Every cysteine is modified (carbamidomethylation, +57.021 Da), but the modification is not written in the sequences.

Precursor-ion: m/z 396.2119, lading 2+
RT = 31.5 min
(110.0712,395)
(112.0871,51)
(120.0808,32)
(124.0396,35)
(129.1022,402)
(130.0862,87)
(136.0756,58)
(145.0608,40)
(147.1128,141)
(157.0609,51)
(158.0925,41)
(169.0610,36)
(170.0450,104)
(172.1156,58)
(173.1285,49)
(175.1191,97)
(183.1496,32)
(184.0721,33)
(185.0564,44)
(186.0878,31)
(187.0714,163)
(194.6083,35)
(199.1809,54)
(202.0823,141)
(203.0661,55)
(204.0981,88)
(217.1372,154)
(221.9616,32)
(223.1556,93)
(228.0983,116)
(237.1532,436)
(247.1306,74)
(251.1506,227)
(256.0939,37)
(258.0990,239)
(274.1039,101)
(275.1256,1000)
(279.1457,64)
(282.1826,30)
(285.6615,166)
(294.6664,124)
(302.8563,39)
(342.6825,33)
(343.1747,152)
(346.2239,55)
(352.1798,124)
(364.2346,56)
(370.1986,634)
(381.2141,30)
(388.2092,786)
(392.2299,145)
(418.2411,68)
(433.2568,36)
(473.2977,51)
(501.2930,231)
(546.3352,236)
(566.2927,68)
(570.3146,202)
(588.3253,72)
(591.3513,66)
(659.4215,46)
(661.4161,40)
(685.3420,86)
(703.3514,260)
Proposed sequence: HHIISNA 40%; else HHILSNA 40%; else something else 20%
Interpreted peaks (best match): 204.0981 -> y2+ | 275.1256 -> b2+ | 388.2092 -> b3+ | 501.2930 -> b4+ | 251.1506 -> b4++ | 588.3253 -> b5+ | 294.6664 -> b5++ | 186.0878 -> y2-H2O+ | 187.0714 -> y2-NH3+ | 274.1039 -> y3-NH3+ | 370.1986 -> b3-H2O+ | 570.3146 -> b5-H2O+ | 285.6615 -> b5-H2O++ | 685.3420 -> b6-NH3+ | 342.6825 -> b6-H2O++ | 343.1747 -> b6-NH3++ | 247.1306 -> a2+ | 473.2977 -> a4+ | 184.0721 -> internal SN-H2O | 202.0823 -> internal SN | 364.2346 -> internal HII | 110.0712 -> imm. H

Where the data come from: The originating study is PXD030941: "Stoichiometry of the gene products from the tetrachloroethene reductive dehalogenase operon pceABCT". Organism(s): Dehalobacter restrictus. The protease used was trypsin. Precursors were fragmented using HCD; instrument: Orbitrap Exploris 480.